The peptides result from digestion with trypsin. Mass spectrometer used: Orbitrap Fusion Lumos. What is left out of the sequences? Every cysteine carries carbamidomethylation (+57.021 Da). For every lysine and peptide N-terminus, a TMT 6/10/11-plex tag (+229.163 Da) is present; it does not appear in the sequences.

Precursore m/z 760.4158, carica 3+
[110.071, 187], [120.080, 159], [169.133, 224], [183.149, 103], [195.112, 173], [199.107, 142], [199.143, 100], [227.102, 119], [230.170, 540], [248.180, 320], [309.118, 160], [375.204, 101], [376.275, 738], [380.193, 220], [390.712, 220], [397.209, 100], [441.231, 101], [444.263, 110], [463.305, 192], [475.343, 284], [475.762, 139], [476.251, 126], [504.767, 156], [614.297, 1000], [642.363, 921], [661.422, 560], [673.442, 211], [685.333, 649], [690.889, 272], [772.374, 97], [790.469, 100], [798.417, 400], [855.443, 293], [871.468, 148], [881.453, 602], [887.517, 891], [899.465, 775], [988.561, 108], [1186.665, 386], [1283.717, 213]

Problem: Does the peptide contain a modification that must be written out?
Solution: Yes - deamidation on N4.

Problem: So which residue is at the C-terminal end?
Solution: Lysine, symbol K.

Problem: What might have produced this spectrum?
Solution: DGPN(+0.98)ALTPPPTTPEWVK
Match confidence: 95%

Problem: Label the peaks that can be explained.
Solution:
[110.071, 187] ?, [120.080, 159] ?, [169.133, 224] ?, [183.149, 103] ?, [195.112, 173] internal-PP, [199.107, 142] internal-TP, [199.143, 100] ?, [227.102, 119] internal-PE, [230.170, 540] tag ion, [248.180, 320] ?, [309.118, 160] ?, [375.204, 101] ?, [376.275, 738] y1, [380.193, 220] ?, [390.712, 220] ?, [397.209, 100] internal-PN(+0.98)AL, [441.231, 101] ?, [444.263, 110] y5++, [463.305, 192] ?, [475.343, 284] y2, [475.762, 139] ?, [476.251, 126] ?, [504.767, 156] ?, [614.297, 1000] b4, [642.363, 921] y9++, [661.422, 560] y3, [673.442, 211] ?, [685.333, 649] b5, [690.889, 272] y10++, [772.374, 97] ?, [790.469, 100] y4, [798.417, 400] b6, [855.443, 293] ?, [871.468, 148] a7, [881.453, 602] b7-H2O, [887.517, 891] y5, [899.465, 775] b7, [988.561, 108] y6, [1186.665, 386] y8, [1283.717, 213] y9

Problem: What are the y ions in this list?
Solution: y1, y2, y3, y4, y5, y6, y8, y9 and y10.

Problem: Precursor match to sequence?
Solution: The error is +0.2 ppm, given a calculated m/z of 760.4156.

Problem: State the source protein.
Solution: Sodium/potassium-transporting ATPase subunit alpha (ATP1A1, A0ABI8A2Q4), residues 105 to 121; number of other genes with the same peptide: 2.